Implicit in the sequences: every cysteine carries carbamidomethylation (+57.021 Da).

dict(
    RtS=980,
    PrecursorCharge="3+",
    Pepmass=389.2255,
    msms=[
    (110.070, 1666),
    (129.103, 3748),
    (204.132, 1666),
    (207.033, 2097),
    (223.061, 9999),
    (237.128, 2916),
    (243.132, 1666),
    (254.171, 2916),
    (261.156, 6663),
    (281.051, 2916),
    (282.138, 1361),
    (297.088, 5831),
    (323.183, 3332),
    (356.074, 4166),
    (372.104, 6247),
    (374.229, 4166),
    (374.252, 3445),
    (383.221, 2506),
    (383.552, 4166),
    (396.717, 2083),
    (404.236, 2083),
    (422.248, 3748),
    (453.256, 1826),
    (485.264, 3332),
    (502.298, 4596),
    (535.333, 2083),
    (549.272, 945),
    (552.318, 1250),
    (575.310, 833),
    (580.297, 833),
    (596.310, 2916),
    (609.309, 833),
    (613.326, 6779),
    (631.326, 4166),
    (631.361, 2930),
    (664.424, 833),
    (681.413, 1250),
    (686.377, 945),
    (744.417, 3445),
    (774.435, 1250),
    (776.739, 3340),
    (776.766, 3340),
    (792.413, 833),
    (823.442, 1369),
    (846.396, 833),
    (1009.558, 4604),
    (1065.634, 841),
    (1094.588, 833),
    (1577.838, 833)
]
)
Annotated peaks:
204.132: y2
261.156: y3
502.298: y5
631.326: y6
744.417: y7
323.183: b3
422.248: b4
535.333: b5
396.717: b7^2
453.256: b8^2
485.264: y5-NH3
613.326: y6-H2O
404.236: b4-H2O
774.435: b7-H2O
383.221: precursor-H2O^3
383.552: precursor-NH3^3
110.070: immonium H
Candidates:
1. GKHVLEQLGGK (99%)
Molecular formula: C51H88N16O15 | Error: -5.9 ppm | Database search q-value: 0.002 | Precursor neutral mass: 1164.655 Da | Order not fixed by the main ion series: G1-H3, G10-K11

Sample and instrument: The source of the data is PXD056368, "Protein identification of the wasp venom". Sample conditions: organism: Vespa mandarinia; material: venom sac (female wasp); extract: acetone-precipitated protein, SDS-PAGE in-gel tryptic digest. Digestion of the proteins employed trypsin. Measurements were performed with TripleTOF 5600+ as the instrument.